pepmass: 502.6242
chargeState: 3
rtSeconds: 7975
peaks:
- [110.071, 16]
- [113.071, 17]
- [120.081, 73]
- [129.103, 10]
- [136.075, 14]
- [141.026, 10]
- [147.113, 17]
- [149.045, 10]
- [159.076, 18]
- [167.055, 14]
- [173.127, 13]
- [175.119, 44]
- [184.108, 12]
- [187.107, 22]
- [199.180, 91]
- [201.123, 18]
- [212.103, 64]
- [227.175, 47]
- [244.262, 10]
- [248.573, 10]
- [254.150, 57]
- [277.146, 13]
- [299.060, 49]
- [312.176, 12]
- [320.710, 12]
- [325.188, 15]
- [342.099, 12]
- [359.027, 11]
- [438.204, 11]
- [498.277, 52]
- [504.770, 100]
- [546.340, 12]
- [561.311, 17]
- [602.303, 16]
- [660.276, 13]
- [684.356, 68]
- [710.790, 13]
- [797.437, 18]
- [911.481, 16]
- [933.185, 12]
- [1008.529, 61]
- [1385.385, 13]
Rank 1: GTLILPNLWSVHR
Chance of being right: 99%
Molecular formula: C70H112N20O17
Protein's organism: Homo sapiens
Marked peaks: 110.071 (imm. H) | 159.076 (b2+) | 175.119 (y1+) | 184.108 (int PN-CO) | 187.107 (int SV) | 199.180 (int LI-CO) | 212.103 (int PN) | 227.175 (int LI) | 254.150 (b3-H2O+) | 312.176 (y2+) | 325.188 (int LPN) | 498.277 (y4+) | 504.770 (y8++) | 561.311 (y9++) | 684.356 (y5+) | 797.437 (y6+) | 911.481 (y7+) | 1008.529 (y8+)

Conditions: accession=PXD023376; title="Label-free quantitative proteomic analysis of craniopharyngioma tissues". Sample from Homo sapiens. Experimental condition: material: tumor tissue; clinical group: adamantinomatous craniopharyngioma. enzyme=trypsin. Setup: Q Exactive Plus, HCD.